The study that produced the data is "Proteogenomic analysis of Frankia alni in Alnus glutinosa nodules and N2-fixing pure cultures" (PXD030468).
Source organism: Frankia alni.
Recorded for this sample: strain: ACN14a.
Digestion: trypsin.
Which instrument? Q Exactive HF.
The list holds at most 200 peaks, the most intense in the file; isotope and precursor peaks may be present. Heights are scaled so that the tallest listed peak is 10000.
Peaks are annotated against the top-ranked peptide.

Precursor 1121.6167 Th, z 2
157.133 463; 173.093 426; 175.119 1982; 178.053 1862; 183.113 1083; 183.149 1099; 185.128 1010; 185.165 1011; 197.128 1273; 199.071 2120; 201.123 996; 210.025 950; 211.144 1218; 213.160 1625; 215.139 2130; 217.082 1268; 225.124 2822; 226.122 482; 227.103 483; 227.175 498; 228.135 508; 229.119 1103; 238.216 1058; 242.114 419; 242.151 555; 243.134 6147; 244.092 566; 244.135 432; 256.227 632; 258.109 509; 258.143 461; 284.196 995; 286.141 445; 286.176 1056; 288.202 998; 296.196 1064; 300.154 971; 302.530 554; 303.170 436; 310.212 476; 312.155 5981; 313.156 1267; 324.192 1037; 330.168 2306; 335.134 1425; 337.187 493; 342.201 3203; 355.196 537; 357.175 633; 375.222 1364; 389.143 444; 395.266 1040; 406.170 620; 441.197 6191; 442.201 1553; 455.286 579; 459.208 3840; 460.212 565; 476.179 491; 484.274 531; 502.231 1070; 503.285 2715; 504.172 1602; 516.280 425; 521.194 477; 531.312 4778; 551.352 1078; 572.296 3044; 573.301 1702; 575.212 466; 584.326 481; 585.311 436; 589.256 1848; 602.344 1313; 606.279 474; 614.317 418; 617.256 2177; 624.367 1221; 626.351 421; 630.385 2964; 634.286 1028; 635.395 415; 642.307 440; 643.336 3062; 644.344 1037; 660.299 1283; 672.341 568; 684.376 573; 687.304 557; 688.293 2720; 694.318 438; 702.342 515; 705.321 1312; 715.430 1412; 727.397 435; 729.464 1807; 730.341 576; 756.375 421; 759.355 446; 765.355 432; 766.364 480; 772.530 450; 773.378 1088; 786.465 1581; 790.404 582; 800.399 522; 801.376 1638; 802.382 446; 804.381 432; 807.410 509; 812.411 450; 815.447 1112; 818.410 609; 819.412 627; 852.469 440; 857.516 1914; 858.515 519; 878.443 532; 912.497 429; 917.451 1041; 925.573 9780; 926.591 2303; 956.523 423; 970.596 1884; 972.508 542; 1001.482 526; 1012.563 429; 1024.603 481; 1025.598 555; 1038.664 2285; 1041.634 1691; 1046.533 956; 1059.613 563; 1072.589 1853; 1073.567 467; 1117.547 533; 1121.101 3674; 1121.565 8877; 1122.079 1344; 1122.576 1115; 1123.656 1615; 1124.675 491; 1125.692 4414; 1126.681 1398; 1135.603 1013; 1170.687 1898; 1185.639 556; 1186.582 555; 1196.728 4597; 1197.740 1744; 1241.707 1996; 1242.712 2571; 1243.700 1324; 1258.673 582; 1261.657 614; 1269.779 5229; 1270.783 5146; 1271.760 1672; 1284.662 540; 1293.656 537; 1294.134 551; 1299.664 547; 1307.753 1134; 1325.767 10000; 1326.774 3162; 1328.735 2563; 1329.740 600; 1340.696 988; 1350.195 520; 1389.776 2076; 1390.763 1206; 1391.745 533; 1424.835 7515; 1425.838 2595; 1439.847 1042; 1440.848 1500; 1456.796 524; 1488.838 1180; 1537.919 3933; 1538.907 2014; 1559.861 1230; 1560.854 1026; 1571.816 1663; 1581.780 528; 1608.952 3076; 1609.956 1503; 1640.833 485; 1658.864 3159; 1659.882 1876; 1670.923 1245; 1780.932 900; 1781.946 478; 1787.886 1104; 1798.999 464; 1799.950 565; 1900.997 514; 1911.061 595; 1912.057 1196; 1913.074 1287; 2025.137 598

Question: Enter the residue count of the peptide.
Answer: Residues: 22.

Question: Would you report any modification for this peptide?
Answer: None to report.

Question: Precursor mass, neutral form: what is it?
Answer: 2241.219 Da. Working: subtract the proton mass 1.00728 from the m/z, then multiply by 2.

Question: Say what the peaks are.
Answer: 375.22 y3, 531.31 y5, 630.39 y6, 729.46 y7, 925.57 y9, 1038.66 y10, 1125.69 y11, 1196.73 y12, 1325.77 y13, 1424.84 y14, 1537.92 y15, 1608.95 y16, 185.13 b2, 300.15 b3, 634.29 b6, 705.32 b7, 818.41 b8, 1046.53 b10, 1117.55 b11, 258.14 y2-H2O, 1307.75 y13-H2O, 617.26 b6-NH3, 687.30 b7-H2O, 688.29 b7-NH3, 800.40 b8-H2O, 801.38 b8-NH3, 1186.58 b12-H2O, 1299.66 b13-H2O, 157.13 a2, 284.20 internal ALV, 296.20 internal PVV, 310.21 internal LPV, 324.19 internal LVE-H2O, 335.13 internal NGY, 342.20 internal LVE, 395.27 internal PVVV, 406.17 internal NGYA, 551.35 internal PVVVGV, 802.38 b8-NH3 iso1, 819.41 b8 iso1, 1197.74 y12 iso1, 1326.77 y13 iso1, 1425.84 y14 iso1, 1609.96 y16 iso1

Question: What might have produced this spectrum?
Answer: LADNGYALVEASLPVVVGVVEK (99%)

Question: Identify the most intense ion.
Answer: The peak at m/z 1325.767 belongs to y13, i.e. the last 13 residues (EASLPVVVGVVEK), charge 1+.

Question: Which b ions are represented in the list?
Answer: b2, b3, b6, b7, b8, b10 and b11.

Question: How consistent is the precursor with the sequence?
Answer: Since the calculated m/z is 1121.6201, the error works out to -3.0 ppm.